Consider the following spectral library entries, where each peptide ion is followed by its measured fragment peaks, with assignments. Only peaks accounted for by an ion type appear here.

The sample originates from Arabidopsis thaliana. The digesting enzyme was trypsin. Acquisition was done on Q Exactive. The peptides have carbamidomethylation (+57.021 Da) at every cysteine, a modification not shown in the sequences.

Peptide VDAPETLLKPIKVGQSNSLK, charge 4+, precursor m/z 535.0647
441.240	4	int(PETL)
480.778	3	y9²⁺
542.667	4	y15³⁺
548.307	4	y5
585.850	22	y11²⁺
618.032	100	y17³⁺
641.717	20	y18³⁺
649.894	16	y12²⁺
680.057	5	y19³⁺
682.417	3	int(PETLLK)
706.440	10	y13²⁺
733.384	26	y7
762.981	13	y14²⁺
813.507	44	y15²⁺
832.456	24	y8
839.450	13	b8
869.018	7	y16-H2O²⁺
878.028	32	y16²⁺
917.539	4	y17-H2O²⁺
926.552	31	y17²⁺
960.552	9	y9
1064.594	11	b10
1170.689	47	y11
1298.791	7	y12
Reliability: high

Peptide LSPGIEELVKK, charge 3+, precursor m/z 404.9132
458.278	25	y8²⁺
487.364	13	y4
506.807	100	y9²⁺
526.252	19	int(PGIEE)
550.325	12	y10²⁺
616.407	13	y5
639.337	16	int(PGIEEL)
727.433	7	y6-H2O
745.449	38	y6
858.529	15	y7
915.553	57	y8
Reliability: high

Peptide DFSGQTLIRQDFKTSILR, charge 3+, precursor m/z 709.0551
488.324	2	y4
589.371	9	y5
621.694	7	y16³⁺
632.372	8	y10²⁺
688.906	4	y11²⁺
703.053	4	prec-H2O³⁺
717.470	2	y6
745.450	9	y12²⁺
787.463	2	y13-NH3²⁺
795.971	24	y13²⁺
851.495	2	y14-NH3²⁺
860.013	8	y14²⁺
864.540	6	y7
880.009	6	y15-NH3²⁺
888.514	42	y15²⁺
923.522	15	y16-NH3²⁺
932.030	100	y16²⁺
1146.606	2	b10
1261.626	10	b11
Reliability: high